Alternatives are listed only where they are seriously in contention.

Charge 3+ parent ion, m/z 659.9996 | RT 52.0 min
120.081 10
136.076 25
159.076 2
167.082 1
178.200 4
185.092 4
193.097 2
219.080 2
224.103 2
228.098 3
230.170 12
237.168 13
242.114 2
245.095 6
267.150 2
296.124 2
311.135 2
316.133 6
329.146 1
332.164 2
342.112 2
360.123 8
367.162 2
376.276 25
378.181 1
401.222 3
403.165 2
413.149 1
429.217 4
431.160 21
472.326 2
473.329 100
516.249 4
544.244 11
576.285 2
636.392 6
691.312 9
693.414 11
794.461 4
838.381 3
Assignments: 376.276 [y1 +K[TMT6plex]], 473.329 [y2 +P], 237.168 [y2(2+)], 636.392 [y3 +Y], 693.414 [y4 +G], 794.461 [y5 +T], 360.123 [b3 +DPM[Oxidation]], 431.160 [b4 +A], 544.244 [b5 +I], 691.312 [b6 +F], 838.381 [b7 +F], 296.124 [b3-CH4SO], 342.112 [b3-H2O], 367.162 [b4-CH4SO], 413.149 [b4-H2O], 185.092 [a2], 403.165 [a4], 516.249 [a5], 159.076 [int. GT], 219.080 [int. M[Oxidation]A], 245.095 [int. PM[Oxidation]], 316.133 [int. PM[Oxidation]A], 332.164 [int. M[Oxidation]AI], 429.217 [int. PM[Oxidation]AI], 576.285 [int. PM[Oxidation]AIF], 120.081 [imm. F], 136.076 [imm. Y], 230.170 [intact tag]
Likeliest peptide: DPM[Oxidation]AIFFTSGTTGYPK[TMT6plex] (95%)
Share of listed intensity explained: 92%; Protein match: Acyl-coenzyme A synthetase ACSM1, mitochondrial (Acsm1, Q91VA0); Measured neutral mass: 1976.977 Da; Order not shown by the fragments: D1-M3, T8-T11

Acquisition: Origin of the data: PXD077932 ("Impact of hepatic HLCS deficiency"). Sample organism: Mus musculus. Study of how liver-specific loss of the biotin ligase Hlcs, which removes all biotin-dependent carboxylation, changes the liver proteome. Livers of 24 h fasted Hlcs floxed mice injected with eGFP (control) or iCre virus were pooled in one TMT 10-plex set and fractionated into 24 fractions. Recorded for this sample: run type: fraction series; material: liver; genotype: Hlcs floxed; time: 24 h fasted; tmt mix: eGFP-injected control and iCre-injected Hlcs liver knockout; fraction: 2. The digesting enzyme was trypsin. Mass spectrometer Orbitrap Fusion Lumos, fragmentation HCD.